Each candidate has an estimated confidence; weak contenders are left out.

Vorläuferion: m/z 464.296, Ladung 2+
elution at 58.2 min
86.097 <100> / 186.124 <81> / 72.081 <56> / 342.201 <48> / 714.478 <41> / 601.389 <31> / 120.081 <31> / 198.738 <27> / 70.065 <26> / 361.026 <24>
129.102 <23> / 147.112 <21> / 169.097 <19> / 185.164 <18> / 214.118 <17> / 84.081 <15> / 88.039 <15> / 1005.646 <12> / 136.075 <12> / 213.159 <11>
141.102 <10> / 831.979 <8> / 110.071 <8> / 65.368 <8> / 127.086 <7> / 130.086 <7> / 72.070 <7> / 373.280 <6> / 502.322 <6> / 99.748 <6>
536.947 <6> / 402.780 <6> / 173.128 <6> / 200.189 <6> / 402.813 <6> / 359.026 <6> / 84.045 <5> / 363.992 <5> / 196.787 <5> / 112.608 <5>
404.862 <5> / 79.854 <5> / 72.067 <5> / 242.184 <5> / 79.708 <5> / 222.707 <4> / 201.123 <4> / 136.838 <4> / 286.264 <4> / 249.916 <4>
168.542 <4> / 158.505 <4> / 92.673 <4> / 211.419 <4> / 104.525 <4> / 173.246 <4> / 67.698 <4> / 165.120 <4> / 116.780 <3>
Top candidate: NVLVEILK
Confidence in the match: very high, 99%
PTMs: none | Molecular formula: C43H78N10O12 | Monoisotopic mass: 926.5801 Da | Explained intensity: 59% | Precursor neutral mass: 926.577 Da | Residues whose order the peaks leave open: N1-V2
Annotated peaks:
- Imm-V, 72.081
- Imm-E-H2O, 84.045
- Imm-K-NH3, 84.081
- Imm-L/I, 86.097
- y1-H2O, 129.102
- y1-NH3, 130.086
- y1, 147.112
- internal VL-CO, 185.164
- a2, 186.124
- internal VL, 213.159
- b2, 214.118
- y2-H2O, 242.184
- internal LVE, 342.201
- y3, 373.280
- y4, 502.322
- y5, 601.389
- y6, 714.478

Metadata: Sample source (organism): Schistosoma mansoni. Sample details: material: esophageal fragment of adult worm; time: adult, 45 days after mouse infection. The sample was digested using trypsin. Instrument for these spectra: Q Exactive HF.